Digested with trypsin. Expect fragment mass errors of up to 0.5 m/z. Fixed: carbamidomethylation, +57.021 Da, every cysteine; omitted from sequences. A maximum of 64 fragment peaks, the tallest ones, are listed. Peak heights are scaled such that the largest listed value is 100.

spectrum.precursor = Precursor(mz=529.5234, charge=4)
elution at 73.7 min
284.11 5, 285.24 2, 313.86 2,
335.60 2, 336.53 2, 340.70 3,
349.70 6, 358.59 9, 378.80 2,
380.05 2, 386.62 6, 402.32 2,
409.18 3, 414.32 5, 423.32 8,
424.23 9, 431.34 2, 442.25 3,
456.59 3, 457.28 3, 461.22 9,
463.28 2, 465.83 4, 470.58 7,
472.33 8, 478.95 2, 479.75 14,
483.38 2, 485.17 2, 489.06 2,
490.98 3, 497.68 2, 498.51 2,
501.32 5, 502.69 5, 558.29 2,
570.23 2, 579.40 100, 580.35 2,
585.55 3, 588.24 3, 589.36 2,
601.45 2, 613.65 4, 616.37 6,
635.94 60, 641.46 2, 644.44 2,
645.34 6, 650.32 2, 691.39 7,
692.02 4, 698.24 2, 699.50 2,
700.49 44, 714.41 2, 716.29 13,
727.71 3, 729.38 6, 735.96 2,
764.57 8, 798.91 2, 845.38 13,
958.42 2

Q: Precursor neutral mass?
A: The expression (m/z − 1.00728) × 4 evaluates to 2114.064 Da.

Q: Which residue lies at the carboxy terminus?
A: Lysine, K.

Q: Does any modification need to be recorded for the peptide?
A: Yes, this peptide has formylation on S12.

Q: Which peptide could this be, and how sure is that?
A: GHYTEGAELVDS[+27.9949]VLDVVRK
Confidence in the match: very likely, 90%

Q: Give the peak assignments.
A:
  402.32 y3
  501.32 y4
  616.37 y5
  729.38 y6
  579.40 y10^2+
  635.94 y11^2+
  424.23 y11^3+
  700.49 y12^2+
  735.96 y13^2+
  764.57 y14^2+
  588.24 b5
  645.34 b6
  716.29 b7
  358.59 b7^2+
  845.38 b8
  958.42 b9
  479.75 b9^2+
  644.44 b12^2+
  698.24 b7-H2O

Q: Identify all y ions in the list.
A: y3, y4, y5, y6, y10, y11, y12, y13 and y14.